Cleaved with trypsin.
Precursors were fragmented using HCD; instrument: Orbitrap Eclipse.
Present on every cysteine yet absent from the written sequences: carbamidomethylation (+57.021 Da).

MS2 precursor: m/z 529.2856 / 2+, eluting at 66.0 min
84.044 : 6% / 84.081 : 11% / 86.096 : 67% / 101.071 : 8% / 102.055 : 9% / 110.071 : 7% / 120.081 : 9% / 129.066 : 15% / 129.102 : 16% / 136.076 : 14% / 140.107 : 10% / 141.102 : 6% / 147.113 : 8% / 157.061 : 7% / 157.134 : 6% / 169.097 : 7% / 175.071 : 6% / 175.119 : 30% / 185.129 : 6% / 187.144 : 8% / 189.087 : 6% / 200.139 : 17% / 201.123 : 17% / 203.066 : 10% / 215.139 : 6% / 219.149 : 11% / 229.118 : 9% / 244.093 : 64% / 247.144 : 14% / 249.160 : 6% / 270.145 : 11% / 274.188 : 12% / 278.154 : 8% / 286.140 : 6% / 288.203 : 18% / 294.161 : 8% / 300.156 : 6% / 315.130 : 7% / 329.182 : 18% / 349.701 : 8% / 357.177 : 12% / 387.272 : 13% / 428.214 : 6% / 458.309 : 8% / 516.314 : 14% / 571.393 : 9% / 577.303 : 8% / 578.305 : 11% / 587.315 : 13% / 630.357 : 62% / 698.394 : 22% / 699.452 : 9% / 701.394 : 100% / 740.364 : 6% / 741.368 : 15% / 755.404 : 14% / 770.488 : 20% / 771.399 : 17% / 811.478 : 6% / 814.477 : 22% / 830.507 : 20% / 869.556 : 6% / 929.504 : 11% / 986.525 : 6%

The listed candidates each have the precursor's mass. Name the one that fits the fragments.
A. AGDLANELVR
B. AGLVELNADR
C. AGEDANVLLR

(A)
Tally of matched b and y ions: 13 for A, 4 for B and 5 for C.

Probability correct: 99%
Ion assignments: 175.12: y1, 274.19: y2, 387.27: y3, 516.31: y4, 630.36: y5, 701.39: y6, 814.48: y7, 929.50: y8, 986.53: y9, 129.07: b2, 244.09: b3, 357.18: b4, 428.21: b5, 101.07: a2, 329.18: a4, 157.13: int. LA-CO, 185.13: int. LA, 201.12: int. DL-CO, 229.12: int. DL, 286.14: int. GDL, 300.16: int. DLA, 315.13: int. ANE, 84.04: immonium E-H2O, 86.10: immonium L/I, 102.06: immonium E